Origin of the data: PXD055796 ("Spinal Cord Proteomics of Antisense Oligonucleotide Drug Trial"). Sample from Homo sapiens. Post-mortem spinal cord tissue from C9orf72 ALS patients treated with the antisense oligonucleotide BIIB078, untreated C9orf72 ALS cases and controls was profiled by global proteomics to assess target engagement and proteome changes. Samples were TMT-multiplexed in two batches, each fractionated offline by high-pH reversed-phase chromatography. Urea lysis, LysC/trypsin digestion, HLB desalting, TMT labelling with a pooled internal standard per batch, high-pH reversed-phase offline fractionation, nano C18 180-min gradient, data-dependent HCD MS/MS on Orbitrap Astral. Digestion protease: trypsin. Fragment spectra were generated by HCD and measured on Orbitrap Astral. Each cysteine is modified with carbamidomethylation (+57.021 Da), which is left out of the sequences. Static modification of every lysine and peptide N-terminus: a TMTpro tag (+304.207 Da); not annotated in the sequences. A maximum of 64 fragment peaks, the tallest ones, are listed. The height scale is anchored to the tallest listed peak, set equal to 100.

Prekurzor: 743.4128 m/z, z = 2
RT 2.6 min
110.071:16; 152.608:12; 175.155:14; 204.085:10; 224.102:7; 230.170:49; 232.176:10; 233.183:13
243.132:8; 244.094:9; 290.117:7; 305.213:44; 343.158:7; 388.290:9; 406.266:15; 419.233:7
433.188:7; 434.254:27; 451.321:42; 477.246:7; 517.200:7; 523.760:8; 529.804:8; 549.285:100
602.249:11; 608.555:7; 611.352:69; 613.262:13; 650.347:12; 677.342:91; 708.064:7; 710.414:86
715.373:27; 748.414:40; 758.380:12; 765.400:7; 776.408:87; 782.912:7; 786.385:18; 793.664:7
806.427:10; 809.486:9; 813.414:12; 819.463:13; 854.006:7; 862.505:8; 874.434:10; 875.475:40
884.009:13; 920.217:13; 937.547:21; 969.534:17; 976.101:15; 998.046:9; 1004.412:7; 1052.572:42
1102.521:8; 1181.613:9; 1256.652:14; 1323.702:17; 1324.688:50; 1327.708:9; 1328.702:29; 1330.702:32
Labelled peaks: 549.285 b2; 677.342 b3; 776.408 b4; 710.414 y3; 611.352 y2; 305.213 intact tag; 451.321 y1; 1052.572 y6; 748.414 a4; 875.475 b5; 434.254 b1; 937.547 y5; 406.266 a1; 244.094 int DQ; 809.486 y4
Rank 1: EDQVVCK (99%)
Precursor error: -2.9 ppm; Share of listed intensity explained: 53%; Cleavages seen: 6 of 6; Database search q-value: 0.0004